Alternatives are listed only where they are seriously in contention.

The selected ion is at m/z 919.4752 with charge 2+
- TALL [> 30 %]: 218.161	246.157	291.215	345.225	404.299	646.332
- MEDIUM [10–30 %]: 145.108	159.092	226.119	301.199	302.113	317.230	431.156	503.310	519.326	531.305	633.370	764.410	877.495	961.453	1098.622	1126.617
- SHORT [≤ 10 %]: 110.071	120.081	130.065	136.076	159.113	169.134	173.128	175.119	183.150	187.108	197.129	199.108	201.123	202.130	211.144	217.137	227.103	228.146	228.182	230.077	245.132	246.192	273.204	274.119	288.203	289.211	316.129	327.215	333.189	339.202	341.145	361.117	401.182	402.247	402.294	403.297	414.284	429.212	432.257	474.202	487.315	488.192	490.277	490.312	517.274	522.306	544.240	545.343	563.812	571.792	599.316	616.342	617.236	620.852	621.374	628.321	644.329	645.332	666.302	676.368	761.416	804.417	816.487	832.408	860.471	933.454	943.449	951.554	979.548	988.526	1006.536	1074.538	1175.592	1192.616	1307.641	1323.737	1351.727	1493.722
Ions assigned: y2 = 404.299; y1 = 291.215; b4 = 646.332; b1 = 246.157; b2 = 345.225; a1 = 218.161; tag ion = 145.108; y5 = 764.410; y4 = 633.370; y6 = 877.495; b6 = 961.453; a3 = 503.310; y3 = 519.326; immonium W = 159.092; internal-WD = 302.113; internal-DWE = 431.156; a2 = 317.230; b3 = 531.305; y8 = 1192.616; b5 = 832.408; internal-WE = 316.129; internal-MND = 361.117; y7 = 1006.536; a5 = 804.417; internal-LMND = 474.202; internal-WDWE = 617.236; b2-18 = 327.215; internal-WEL = 429.212; y9 = 1307.641; internal-DWEL = 544.240; internal-VWD = 401.182; b7 = 1074.538; y4-17 = 616.342; internal-ND = 230.077; internal-WD-28 = 274.119; y1-18 = 273.204; y7-18 = 988.526; y10 = 1493.722; internal-WDW = 488.192; b4-18 = 628.321; internal-LM-28 = 217.137; a6 = 933.454; b6-18 = 943.449; internal-LM = 245.132; y6-17 = 860.471; y8-17 = 1175.592
Best match: [+144.1021]-TVWDWELMNDIK[+144.1021]
Confidence: firm
Modifications: an iTRAQ 4-plex tag on the N-terminus and an iTRAQ 4-plex tag on K12
Chemical formula: C79[13C]6H128N18[15N]2O23S
Bonds covered: 11 of 11
Precursor neutral mass: 1836.936 Da
Residues the ladder does not order: none

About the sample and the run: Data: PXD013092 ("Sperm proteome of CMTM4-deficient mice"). Sample origin: Mus musculus. Experimental condition: material: sperm; itraq mix: Cmtm4 knockout and wild type. Cleaved with trypsin. The instrument used was Q Exactive.